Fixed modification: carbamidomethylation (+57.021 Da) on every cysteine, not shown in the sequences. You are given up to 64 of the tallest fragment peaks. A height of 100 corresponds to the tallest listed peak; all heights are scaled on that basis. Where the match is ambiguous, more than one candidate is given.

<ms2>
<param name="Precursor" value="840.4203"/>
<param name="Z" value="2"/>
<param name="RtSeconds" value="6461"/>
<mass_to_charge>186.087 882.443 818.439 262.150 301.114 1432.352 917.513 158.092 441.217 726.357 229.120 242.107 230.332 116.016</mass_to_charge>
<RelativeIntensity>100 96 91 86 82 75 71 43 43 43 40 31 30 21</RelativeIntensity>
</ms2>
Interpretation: NADLGDIVGVEGVM(+15.99)FK, probability 0.90
Modified residues: oxidation on M14
Share of listed intensity explained: 71%
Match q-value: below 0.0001
Neutral mass: 1678.826 Da
Order not shown by the fragments: N1-A2, L4-V8, G9-V10, E11-V13, M14-K16
Assignments: b_2 = 186.09, y_8 = 882.44, y_8-CH4SO = 818.44, b_3 = 301.11, y_9-CH4SO = 917.51, a_2 = 158.09, y_3 = 441.22, y_6 = 726.36, int(DL) = 229.12

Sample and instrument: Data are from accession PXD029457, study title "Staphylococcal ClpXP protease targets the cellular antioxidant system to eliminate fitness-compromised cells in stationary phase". In terms of species, the sample is from Staphylococcus aureus. Protease for the digest: trypsin. Data were collected on Orbitrap Fusion Lumos.